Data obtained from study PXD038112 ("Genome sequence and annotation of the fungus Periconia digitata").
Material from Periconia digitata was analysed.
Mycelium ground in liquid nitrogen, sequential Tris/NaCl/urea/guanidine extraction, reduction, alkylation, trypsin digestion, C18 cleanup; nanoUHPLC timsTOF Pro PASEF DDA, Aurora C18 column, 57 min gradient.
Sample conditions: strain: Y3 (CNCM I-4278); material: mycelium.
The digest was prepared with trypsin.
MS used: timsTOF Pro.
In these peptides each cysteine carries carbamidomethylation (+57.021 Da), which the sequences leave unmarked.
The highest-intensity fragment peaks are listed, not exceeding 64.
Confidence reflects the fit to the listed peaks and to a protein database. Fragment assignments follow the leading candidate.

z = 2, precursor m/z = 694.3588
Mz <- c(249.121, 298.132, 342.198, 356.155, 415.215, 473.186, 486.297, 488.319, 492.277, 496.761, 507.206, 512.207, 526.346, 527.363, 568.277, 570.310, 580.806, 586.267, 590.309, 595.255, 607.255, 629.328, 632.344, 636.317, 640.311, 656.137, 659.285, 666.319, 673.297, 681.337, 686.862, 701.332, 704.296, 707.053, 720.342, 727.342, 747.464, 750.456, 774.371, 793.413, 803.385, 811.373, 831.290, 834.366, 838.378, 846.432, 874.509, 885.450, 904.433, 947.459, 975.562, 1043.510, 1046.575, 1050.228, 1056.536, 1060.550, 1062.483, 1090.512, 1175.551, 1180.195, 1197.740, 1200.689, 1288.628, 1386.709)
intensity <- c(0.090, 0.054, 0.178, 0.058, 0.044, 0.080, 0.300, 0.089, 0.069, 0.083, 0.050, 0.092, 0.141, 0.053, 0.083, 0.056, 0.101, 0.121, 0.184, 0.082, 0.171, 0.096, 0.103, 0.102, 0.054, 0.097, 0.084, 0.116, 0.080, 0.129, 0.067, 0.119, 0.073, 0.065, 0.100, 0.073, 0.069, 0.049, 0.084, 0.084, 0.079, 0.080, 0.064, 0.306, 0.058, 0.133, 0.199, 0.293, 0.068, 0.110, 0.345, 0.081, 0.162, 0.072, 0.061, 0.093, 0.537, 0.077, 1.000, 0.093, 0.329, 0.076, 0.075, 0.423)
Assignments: 590.309 is y5, 834.366 is y7, 947.459 is y8, 1062.483 is y9, 1175.551 is y10, 1288.628 is y11, 701.332 is y6-H2O, 636.317 is y11-NH3²⁺, 342.198 is ILD internal, 473.186 is DLDE internal
Candidate peptides:
1. VILDLDENFGRP | 99%
Elemental formula: C62H98N16O20
Precursor mass error: -8.1 ppm
Backbone bonds with an ion: 6 of 11
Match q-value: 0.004
Source protein: Mitochondrial aspartate-glutamate transporter AGC1 (PDIGIT_LOCUS9158, A0A9W4UGH8)
Measured neutral mass: 1386.703 Da